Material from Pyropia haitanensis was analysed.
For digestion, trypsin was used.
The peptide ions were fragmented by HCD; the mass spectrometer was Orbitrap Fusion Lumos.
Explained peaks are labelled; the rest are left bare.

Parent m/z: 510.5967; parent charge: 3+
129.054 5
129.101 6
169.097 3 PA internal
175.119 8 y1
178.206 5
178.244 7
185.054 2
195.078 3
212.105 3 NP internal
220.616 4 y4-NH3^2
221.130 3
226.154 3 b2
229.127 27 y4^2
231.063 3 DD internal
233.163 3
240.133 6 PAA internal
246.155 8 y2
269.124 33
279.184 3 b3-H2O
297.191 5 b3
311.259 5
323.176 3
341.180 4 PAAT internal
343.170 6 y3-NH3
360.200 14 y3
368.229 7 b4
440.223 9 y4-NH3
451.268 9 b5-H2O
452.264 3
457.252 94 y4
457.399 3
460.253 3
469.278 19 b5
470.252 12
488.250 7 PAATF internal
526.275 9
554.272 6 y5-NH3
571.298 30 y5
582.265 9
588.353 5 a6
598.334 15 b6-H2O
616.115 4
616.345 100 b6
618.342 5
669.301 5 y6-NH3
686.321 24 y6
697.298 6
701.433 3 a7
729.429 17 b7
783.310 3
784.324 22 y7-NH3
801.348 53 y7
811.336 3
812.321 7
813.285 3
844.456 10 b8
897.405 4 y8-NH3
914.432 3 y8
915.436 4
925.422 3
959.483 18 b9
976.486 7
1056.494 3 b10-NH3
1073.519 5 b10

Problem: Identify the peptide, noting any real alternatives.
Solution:
1. KPAATFIDDNPNAR [0.99]

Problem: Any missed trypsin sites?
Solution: No.